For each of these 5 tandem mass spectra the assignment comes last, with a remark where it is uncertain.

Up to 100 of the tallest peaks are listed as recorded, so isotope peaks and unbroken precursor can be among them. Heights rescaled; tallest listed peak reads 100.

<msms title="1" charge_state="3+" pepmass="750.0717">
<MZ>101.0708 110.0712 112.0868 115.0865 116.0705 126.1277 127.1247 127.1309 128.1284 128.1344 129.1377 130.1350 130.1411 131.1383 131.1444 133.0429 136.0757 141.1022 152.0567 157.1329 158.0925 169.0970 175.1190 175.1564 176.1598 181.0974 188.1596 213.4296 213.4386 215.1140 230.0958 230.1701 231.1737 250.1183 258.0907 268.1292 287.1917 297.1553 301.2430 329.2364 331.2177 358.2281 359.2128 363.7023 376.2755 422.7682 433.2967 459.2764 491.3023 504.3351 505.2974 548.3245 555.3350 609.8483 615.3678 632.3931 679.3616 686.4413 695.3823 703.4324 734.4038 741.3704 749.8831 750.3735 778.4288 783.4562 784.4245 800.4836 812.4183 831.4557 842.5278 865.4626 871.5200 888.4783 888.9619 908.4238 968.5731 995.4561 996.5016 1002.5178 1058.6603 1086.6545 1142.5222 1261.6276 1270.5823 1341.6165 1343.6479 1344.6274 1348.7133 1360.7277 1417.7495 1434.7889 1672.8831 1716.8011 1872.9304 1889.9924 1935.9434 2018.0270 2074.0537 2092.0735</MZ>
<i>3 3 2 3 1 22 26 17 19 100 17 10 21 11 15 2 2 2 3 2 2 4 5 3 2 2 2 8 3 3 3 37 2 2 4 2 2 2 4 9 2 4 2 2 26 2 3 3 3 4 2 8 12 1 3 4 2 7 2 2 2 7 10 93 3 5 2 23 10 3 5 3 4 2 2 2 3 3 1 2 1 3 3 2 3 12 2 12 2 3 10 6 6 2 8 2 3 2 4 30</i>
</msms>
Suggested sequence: (+229.16)-EGAK(+229.16)LEC(+57.02)GGGPWGN(+0.98)K(+229.16)
Reliability: 99%
Explained intensity: 49%
Backbone bonds with an ion: 10 of 14
Peak annotations:
  126.13 reporter ion
  127.12 reporter ion
  127.13 reporter ion
  128.13 reporter ion
  128.13 reporter ion
  129.14 reporter ion
  130.14 reporter ion
  130.14 reporter ion
  131.14 reporter ion
  131.14 reporter ion
  133.04 immonium C(cam)
  230.17 intact tag
  231.17 intact tag iso1
  331.22 a1
  359.21 b1
  376.28 y1
  422.77 b4(2+)
  459.28 a3
  491.30 y2
  548.32 y3
  734.40 y4
  831.46 y5
  888.48 y6
  1002.52 y8
  1058.66 a6
  1086.65 b6
  1360.73 b9
  1417.75 b10
  1872.93 b14
  1889.99 y14

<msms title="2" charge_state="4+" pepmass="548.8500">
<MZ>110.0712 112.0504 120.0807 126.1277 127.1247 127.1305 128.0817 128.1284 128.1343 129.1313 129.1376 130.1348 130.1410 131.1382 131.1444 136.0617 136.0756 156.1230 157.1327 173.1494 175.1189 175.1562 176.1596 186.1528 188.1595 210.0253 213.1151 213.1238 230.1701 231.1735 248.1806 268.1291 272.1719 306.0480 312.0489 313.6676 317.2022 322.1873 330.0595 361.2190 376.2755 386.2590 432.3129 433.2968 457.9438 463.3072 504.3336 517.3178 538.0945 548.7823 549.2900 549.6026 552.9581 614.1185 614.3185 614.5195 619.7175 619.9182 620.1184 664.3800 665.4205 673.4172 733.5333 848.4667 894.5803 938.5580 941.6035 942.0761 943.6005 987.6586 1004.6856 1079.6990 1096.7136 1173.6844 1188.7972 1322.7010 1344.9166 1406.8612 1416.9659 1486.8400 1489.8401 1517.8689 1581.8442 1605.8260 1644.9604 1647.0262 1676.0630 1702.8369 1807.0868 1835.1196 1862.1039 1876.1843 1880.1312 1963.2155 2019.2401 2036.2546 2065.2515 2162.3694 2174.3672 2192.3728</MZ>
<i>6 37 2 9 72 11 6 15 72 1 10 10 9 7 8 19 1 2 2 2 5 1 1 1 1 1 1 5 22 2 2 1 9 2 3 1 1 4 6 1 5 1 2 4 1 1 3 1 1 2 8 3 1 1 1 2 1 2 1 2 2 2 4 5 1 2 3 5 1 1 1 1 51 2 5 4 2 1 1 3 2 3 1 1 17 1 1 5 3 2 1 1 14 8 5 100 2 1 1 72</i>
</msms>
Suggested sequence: (+229.16)-STVIK(+229.16)K(+229.16)PSGGSSK(+229.16)
Reliability: 80%
Peak annotations:
  126.13 reporter ion
  127.12 reporter ion
  127.13 reporter ion
  128.13 reporter ion
  128.13 reporter ion
  129.13 reporter ion
  129.14 reporter ion
  130.13 reporter ion
  130.14 reporter ion
  131.14 reporter ion
  131.14 reporter ion
  230.17 intact tag
  231.17 intact tag iso1
  317.20 b1
  376.28 y1
  463.31 y2
  517.32 b3
  664.38 y5
  848.47 y7
  987.66 b5
  1344.92 b6
  1676.06 y10
  1876.18 y12
  2192.37 parent

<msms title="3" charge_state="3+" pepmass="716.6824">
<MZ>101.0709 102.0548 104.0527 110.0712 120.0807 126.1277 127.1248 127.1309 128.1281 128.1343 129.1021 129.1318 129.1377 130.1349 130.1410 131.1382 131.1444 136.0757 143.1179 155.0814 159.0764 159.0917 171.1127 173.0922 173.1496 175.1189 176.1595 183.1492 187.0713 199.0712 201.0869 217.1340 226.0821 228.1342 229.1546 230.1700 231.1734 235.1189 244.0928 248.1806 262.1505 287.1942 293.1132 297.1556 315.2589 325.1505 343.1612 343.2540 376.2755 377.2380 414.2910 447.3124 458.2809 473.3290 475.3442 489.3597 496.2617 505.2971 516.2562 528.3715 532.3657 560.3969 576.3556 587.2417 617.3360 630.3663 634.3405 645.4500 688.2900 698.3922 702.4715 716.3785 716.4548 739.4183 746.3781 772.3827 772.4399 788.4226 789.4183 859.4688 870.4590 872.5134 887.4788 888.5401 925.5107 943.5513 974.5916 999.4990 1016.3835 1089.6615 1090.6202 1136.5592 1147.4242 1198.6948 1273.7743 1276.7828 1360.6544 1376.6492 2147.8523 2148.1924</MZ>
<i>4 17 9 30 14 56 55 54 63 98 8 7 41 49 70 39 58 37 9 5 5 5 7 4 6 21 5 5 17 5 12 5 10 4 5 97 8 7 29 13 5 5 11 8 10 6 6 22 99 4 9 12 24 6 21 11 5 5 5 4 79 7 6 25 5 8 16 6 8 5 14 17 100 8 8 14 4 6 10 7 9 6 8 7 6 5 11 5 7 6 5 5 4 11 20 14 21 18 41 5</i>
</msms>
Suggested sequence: TGYESGEYEMLGEGLGVK(+229.16)
Reliability: 99%
Explained intensity: 57%
Backbone bonds with an ion: 9 of 17
Peak annotations:
  102.05 immonium E
  104.05 immonium M
  126.13 reporter ion
  127.12 reporter ion
  127.13 reporter ion
  128.13 reporter ion
  128.13 reporter ion
  129.13 reporter ion
  129.14 reporter ion
  130.13 reporter ion
  130.14 reporter ion
  131.14 reporter ion
  131.14 reporter ion
  136.08 immonium Y
  159.08 b2
  226.08 int. GEG-H2O
  228.13 int. GLG
  230.17 intact tag
  231.17 intact tag iso1
  244.09 int. GEG
  376.28 y1
  475.34 y2
  532.37 y3
  645.45 y4
  702.47 y5
  888.54 y7
  1016.38 b9
  1147.42 b10

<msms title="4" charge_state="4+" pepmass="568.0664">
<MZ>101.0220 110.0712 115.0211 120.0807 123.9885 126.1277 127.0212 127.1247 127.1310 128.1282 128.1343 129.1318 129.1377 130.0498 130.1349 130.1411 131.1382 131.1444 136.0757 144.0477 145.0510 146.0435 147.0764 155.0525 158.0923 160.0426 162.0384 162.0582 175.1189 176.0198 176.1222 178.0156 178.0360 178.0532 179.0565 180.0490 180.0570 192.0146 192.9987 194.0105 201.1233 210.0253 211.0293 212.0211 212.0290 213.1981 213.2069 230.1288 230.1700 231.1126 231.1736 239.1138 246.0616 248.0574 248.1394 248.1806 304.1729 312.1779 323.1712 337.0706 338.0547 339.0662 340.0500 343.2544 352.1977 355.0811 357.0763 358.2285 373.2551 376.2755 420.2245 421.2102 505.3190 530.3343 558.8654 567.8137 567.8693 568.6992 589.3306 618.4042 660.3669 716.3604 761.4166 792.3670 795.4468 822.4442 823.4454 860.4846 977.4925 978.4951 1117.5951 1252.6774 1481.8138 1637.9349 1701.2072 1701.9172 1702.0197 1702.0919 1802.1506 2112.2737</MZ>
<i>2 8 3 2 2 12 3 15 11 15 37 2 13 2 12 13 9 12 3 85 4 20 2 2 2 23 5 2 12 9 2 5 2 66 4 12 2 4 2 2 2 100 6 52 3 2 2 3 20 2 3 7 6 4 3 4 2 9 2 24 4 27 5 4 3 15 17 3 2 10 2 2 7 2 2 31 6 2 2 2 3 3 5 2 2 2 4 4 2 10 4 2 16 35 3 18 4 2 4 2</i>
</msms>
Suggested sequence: THLTEDTPK(+229.16)VNADIEK(+229.16)
Reliability: 70%
Peak annotations:
  110.07 immonium H
  126.13 reporter ion
  127.12 reporter ion
  127.13 reporter ion
  128.13 reporter ion
  128.13 reporter ion
  129.13 reporter ion
  129.14 reporter ion
  130.13 reporter ion
  130.14 reporter ion
  131.14 reporter ion
  131.14 reporter ion
  230.17 intact tag
  231.17 intact tag iso1
  239.11 b2
  352.20 b3
  376.28 y1
  505.32 y2
  618.40 y3
  1252.68 b9

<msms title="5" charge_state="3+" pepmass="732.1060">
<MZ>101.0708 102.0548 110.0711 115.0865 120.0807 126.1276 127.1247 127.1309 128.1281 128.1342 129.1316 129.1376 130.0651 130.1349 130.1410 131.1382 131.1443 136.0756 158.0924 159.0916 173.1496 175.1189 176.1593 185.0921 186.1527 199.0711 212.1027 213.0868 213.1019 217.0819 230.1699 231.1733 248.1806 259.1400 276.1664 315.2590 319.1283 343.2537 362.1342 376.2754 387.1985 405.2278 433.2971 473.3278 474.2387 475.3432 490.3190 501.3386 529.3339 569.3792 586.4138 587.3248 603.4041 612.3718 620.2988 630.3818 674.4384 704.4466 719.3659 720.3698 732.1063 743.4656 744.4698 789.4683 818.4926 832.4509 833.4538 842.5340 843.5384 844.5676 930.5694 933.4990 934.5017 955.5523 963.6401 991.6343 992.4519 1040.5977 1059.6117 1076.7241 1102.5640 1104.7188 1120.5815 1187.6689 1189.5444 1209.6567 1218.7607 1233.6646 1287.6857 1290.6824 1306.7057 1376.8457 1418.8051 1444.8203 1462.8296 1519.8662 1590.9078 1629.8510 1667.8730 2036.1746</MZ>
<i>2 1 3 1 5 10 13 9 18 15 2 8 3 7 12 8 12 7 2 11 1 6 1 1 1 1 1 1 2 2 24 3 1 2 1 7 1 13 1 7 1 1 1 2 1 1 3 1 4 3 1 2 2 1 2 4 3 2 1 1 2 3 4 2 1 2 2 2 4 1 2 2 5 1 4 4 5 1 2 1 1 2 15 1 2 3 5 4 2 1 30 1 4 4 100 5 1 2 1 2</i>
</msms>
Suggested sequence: (+229.16)-SK(+229.16)LGFINWDAINK(+229.16) picked at isotope +1
Reliability: 90%
Explained intensity: 39%
Backbone bonds with an ion: 9 of 12
Peak annotations:
  120.08 immonium F
  126.13 reporter ion
  127.12 reporter ion
  127.13 reporter ion
  128.13 reporter ion
  128.13 reporter ion
  129.13 reporter ion
  129.14 reporter ion
  130.13 reporter ion
  130.14 reporter ion
  131.14 reporter ion
  131.14 reporter ion
  159.09 immonium W
  230.17 intact tag
  231.17 intact tag iso1
  376.28 y1
  490.32 y2
  603.40 y3
  674.44 y4
  789.47 y5
  844.57 b4
  963.64 a5
  991.63 b5
  1076.72 a6
  1104.72 b6
  1218.76 b7
  1519.87 b9
  1590.91 b10

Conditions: Sample origin: Homo sapiens. The digestion used trypsin. Instrument of acquisition: Q Exactive HF-X. Where isotope peaks gave a fragment's charge, it was converted to its singly charged m/z.